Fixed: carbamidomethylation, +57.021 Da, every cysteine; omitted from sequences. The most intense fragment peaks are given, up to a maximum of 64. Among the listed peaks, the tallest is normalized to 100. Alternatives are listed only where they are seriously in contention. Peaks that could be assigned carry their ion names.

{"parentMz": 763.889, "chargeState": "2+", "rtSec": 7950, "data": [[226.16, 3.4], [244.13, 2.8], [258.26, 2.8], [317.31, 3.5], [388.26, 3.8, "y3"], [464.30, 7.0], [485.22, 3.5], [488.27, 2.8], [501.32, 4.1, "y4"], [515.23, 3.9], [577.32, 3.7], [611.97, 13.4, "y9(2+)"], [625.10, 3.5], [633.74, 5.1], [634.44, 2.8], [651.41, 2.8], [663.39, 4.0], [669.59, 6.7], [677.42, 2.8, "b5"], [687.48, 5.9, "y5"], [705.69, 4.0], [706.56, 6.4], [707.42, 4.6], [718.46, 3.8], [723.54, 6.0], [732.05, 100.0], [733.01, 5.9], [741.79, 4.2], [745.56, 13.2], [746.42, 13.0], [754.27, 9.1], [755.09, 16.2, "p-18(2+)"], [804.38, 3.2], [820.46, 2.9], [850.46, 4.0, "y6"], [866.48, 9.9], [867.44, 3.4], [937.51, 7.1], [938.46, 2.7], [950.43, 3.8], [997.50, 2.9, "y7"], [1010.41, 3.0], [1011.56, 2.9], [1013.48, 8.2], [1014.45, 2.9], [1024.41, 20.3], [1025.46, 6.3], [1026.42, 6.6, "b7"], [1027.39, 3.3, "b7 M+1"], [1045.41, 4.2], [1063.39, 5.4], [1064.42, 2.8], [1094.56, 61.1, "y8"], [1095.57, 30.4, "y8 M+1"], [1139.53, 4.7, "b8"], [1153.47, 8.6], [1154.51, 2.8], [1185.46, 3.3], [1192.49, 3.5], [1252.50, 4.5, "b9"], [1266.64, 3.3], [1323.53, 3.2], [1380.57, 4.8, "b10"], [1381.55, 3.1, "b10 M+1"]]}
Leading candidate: (ac)-M(ox)DKPFYWLLQK [very high, 99%]
Modified residues: acetylation on the N-terminus and oxidation on M1
Explained intensity: 33%
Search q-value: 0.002
Protein's organism: Magallana gigas
Order not fixed by the main ion series: M1-D2

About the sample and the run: Source organism: Magallana gigas. Experimental condition: material: gill mitochondria; extract: phosphoprotein-enriched mitochondrial proteins. The digestion used trypsin. The spectra were recorded with CID fragmentation. Fragment m/z values are accurate only to about 0.5.